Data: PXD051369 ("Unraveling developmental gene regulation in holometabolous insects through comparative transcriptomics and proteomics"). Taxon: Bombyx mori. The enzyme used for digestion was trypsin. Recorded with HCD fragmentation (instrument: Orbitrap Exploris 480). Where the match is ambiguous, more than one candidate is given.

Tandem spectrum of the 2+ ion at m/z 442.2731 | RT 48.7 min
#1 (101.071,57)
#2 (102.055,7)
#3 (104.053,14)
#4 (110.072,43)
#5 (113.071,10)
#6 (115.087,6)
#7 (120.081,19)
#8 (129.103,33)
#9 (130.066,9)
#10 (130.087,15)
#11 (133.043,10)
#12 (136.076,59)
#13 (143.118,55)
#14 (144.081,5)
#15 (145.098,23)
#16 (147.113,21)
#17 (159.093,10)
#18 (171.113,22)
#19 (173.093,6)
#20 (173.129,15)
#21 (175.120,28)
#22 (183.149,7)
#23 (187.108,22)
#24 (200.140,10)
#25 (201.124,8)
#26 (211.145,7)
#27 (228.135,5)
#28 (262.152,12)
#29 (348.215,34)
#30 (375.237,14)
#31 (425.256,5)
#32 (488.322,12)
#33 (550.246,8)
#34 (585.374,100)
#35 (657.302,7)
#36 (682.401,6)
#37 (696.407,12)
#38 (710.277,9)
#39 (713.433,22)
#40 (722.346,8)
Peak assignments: 175.120 (y1+), 262.152 (y2+), 375.237 (y3+), 488.322 (y4+), 585.374 (y5+), 713.433 (y6+), 171.113 (b2+), 696.407 (y6-NH3+), 348.215 (y6-H2O++), 143.118 (a2+), 173.129 (internal LS-CO), 183.149 (internal PI-CO), 200.140 (internal VQ-CO), 201.124 (internal LS), 211.145 (internal PI), 228.135 (internal VQ), 101.071 (Imm-Q)
Putative peptide: AVQPILSR [0.99]
Chemical formula: C39H70N12O11 | Explained intensity: 54% | Cleavages seen: 6 of 7 | Neutral mass: 882.532 Da | Order taken from the database: A1-V2